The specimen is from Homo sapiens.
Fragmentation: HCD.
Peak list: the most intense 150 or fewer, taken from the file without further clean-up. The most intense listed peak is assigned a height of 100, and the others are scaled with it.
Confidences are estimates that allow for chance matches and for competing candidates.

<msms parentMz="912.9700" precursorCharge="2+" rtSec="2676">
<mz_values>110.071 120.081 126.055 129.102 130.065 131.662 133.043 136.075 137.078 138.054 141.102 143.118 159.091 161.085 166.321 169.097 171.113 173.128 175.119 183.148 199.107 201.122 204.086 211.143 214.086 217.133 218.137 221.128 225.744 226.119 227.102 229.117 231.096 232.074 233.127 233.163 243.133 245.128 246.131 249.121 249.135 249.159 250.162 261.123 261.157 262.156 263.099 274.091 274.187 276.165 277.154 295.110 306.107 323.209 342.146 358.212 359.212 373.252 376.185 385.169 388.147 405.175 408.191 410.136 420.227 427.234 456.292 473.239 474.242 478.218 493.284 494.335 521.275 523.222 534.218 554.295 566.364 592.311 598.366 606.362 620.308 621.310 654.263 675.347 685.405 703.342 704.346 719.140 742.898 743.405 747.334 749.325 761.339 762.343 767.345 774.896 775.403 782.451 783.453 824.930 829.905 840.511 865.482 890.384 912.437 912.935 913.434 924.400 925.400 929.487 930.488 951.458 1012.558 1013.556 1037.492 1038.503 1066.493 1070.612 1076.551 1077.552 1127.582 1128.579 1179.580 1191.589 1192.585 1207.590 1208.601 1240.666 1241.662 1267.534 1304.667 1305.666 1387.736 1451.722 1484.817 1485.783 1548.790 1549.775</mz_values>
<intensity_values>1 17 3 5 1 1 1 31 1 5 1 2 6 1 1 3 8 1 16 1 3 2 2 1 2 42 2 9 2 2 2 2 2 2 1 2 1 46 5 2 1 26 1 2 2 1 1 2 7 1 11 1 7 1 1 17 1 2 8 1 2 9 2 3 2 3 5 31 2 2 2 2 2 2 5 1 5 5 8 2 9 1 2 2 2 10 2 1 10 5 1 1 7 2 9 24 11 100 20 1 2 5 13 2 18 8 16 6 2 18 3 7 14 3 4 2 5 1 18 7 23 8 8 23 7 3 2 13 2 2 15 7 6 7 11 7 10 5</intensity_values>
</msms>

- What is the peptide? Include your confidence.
  IYPFLDFM(ox)PSPQVVR (0.99)

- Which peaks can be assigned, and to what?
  {"175.12": "y_1", "274.19": "y_2", "373.25": "y_3", "598.37": "y_5", "685.41": "y_6", "782.45": "y_7", "929.49": "y_8", "1076.55": "y_9", "1191.59": "y_10", "1304.67": "y_11", "1451.72": "y_12", "1548.79": "y_13", "774.90": "y_13^2", "277.15": "b_2", "521.28": "b_4", "865.48": "y_8-CH4SO", "1012.56": "y_9-CH4SO", "1127.58": "y_10-CH4SO", "1240.67": "y_11-CH4SO", "1387.74": "y_12-CH4SO", "742.90": "y_13-CH4SO^2", "249.16": "a_2", "493.28": "a_4", "201.12": "int LD-CO", "217.13": "int PF-CO", "226.12": "int PQ", "229.12": "int LD", "233.13": "int YP-CO", "233.16": "int FL-CO", "245.13": "int PF", "261.12": "int YP", "261.16": "int FL", "295.11": "int FM(ox)", "358.21": "int PFL", "376.19": "int FLD", "408.19": "int YPF", "410.14": "int DFM(ox)", "473.24": "int PFLD", "523.22": "int LDFM(ox)", "620.31": "int PFLDF", "767.35": "int PFLDFM(ox)", "120.08": "imm(F)", "136.08": "imm(Y)", "137.08": "imm(Y) iso1", "218.14": "int PF-CO iso1", "246.13": "int PF iso1", "250.16": "a_2 iso1", "359.21": "int PFL iso1", "474.24": "int PFLD iso1", "621.31": "int PFLDF iso1", "743.41": "y_13-CH4SO^2 iso1", "775.40": "y_13^2 iso1", "783.45": "y_7 iso1", "930.49": "y_8 iso1", "1013.56": "y_9-CH4SO iso1", "1077.55": "y_9 iso1", "1128.58": "y_10-CH4SO iso1", "1192.59": "y_10 iso1", "1241.66": "y_11-CH4SO iso1", "1305.67": "y_11 iso1"}

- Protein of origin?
  Biotinidase (BTD, P43251), residues 125 to 139.

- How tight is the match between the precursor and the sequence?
  Error -1.4 ppm vs. calculated m/z 912.9713.